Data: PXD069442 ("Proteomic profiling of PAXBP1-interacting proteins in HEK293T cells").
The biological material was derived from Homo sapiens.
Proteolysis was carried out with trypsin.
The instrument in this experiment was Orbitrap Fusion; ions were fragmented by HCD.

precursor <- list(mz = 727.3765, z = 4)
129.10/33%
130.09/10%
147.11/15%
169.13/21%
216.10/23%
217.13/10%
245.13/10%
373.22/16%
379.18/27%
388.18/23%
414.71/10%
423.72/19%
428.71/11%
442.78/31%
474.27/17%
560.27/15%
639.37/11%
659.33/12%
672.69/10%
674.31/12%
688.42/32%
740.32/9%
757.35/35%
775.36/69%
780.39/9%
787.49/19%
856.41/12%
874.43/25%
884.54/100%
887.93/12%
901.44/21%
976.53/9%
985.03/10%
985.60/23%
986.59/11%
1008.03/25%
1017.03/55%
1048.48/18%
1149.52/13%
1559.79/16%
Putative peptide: SQKTDNTVPFKTPSNEM(ox)TPVTIDLVK
Estimated probability: 90%
PTMs: oxidation on M17
Precursor error: +0.9 ppm
Intensity explained: 79%
Backbone bonds with an ion: 11 of 25
From protein: PAX3- and PAX7-binding protein 1 (PAXBP1, Q9Y5B6)
Position in protein: 367-392
Taxon: Homo sapiens
Precursor neutral mass: 2905.477 Da
Residues whose order the peaks leave open: S1-Q2, K3-D5, P9-T12, P13-E16, M17-T18, T21-V25
Labelled peaks:
129.10/33% y1-H2O
130.09/10% y1-NH3
147.11/15% y1
169.13/21% ?
216.10/23% b2
217.13/10% int PF-CO
245.13/10% int PF
373.22/16% int PFK
379.18/27% b7-H2O++
388.18/23% b7++
414.71/10% ?
423.72/19% ?
428.71/11% b8-H2O++
442.78/31% y8++
474.27/17% int PFKT
560.27/15% b5
639.37/11% int PVTIDL
659.33/12% ?
672.69/10% ?
674.31/12% b6
688.42/32% y6
740.32/9% ?
757.35/35% b7-H2O
775.36/69% b7
780.39/9% ?
787.49/19% y7
856.41/12% b8-H2O
874.43/25% b8
884.54/100% y8
887.93/12% b16++
901.44/21% ?
976.53/9% ?
985.03/10% y18-CH4SO++
985.60/23% ?
986.59/11% ?
1008.03/25% y18-H2O++
1017.03/55% y18++
1048.48/18% ?
1149.52/13% ?
1559.79/16% y14